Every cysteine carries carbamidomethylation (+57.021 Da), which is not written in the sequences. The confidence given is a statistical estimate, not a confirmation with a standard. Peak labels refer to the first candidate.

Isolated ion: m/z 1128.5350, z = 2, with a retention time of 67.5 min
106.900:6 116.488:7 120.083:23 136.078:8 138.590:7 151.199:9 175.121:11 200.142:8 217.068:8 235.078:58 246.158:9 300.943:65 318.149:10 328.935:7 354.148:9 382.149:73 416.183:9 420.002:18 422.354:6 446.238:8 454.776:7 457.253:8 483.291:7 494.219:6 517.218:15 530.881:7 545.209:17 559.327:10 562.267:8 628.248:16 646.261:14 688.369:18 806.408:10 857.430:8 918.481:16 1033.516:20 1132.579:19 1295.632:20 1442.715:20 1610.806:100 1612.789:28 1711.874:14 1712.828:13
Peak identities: y1 175.121 | y2 246.158 | y4 446.238 | y5 559.327 | y6 688.369 | y8 918.481 | y9 1033.516 | y10 1132.579 | y11 1295.632 | y12 1442.715 | y14 1610.806 | b2 235.078 | b3 382.149 | b4 545.209 | b5 646.261 | b2-H2O 217.068 | b3-CH4SO 318.149 | b5-H2O 628.248 | a3 354.148 | a4 517.218 | immonium F 120.083 | immonium Y 136.078
Peptide call: M(ox)SFYTPAFYVDMVELAEAR (secure, 99%)
Calculated monoisotopic mass: 2255.0279 Da
Mass error: +12.2 ppm
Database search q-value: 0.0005
Source protein: Hydroxymethylglutaryl-CoA synthase (mvaS, A0A1D2L756)
Protein positions: 8-26
Precursor neutral mass: 2255.055 Da

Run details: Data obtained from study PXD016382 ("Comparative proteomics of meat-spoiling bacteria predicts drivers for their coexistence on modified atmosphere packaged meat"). Sample conditions: material: bacterial cells; medium: meat simulation medium; time: exponential growth phase. Enzyme used for proteolysis: trypsin. Mass spectrometer: Q Exactive HF-X. Fragmentation method: HCD.